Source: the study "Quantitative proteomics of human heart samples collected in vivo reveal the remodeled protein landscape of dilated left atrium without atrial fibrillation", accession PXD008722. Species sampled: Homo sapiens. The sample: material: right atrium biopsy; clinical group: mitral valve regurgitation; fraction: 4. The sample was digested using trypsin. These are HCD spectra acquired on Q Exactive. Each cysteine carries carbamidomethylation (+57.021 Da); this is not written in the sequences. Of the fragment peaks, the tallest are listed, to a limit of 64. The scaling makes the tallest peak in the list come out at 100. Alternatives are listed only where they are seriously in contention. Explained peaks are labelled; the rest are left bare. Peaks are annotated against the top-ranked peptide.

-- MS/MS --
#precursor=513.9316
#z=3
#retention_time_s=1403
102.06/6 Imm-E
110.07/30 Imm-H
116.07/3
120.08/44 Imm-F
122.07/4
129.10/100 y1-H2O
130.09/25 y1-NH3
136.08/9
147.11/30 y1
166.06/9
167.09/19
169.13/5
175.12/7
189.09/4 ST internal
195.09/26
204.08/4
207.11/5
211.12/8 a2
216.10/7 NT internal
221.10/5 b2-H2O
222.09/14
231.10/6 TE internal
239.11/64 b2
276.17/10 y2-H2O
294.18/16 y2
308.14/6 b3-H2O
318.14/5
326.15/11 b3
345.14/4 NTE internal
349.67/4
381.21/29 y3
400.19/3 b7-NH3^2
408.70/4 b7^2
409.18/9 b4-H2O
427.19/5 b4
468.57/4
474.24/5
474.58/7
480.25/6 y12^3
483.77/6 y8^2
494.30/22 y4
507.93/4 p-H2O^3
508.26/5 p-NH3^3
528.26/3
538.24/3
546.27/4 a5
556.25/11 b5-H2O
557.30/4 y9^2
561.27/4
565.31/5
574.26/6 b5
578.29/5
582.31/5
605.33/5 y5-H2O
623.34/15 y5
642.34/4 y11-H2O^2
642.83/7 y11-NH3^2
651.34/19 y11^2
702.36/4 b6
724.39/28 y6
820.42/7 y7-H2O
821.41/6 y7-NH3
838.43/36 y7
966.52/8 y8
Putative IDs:
#1 THSTFKNTEISFK (99%)
Modified residues: none
Precursor error: +0.0 ppm
Cleavages seen: 12 of 12
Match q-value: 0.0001
Protein match: Fatty acid-binding protein, heart (FABP3, P05413)
Location: 54-66
Organism: Homo sapiens
Measured neutral mass: 1538.773 Da
Order taken from the database: none